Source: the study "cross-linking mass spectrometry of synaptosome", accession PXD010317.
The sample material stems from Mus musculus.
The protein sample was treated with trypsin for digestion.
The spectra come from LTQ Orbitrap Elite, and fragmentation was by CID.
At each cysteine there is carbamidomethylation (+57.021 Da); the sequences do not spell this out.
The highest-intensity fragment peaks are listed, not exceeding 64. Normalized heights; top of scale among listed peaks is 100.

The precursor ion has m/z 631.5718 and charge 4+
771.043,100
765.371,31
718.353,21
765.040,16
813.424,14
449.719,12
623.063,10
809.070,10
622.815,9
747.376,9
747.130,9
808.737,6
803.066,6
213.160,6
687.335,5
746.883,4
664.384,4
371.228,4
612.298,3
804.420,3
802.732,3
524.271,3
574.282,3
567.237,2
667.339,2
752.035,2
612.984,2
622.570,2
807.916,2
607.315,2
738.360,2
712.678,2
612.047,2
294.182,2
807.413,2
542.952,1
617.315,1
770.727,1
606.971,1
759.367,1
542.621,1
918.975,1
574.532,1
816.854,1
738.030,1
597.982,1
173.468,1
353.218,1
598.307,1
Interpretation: VLGTPTREQIREMNPNYTEFK
Match confidence: 90%
PTMs: none
Chemical formula: C110H175N31O35S
Monoisotopic mass: 2522.2588 Da
Precursor error: -0.3 ppm
Share of listed intensity explained: 59%
Bond coverage: 8 of 20
Observed mass: 2522.258 Da
Residues the ladder does not order: P5-N14, P15-N16, T18-E19, F20-K21
Annotated peaks:
* 294.182 = y2 +FK
* 524.271 = y4 +TE
* 687.335 = y5 +Y
* 449.719 = y7 2+ +PN
* 718.353 = y17 3+
* 752.035 = y18 3+ +T
* 771.043 = y19 3+ +G
* 808.737 = y20 3+ +L
* 213.160 = b2 +VL
* 371.228 = b4 +GT
* 813.424 = b14 2+
* 542.621 = b14 3+
* 918.975 = b16 2+ +PN
* 612.984 = b16 3+
* 667.339 = b17 3+ +Y
* 353.218 = b4-H2O
* 804.420 = b14-H2O 2+
* 542.952 = b14 3+ isotope
* 809.070 = y20 3+ isotope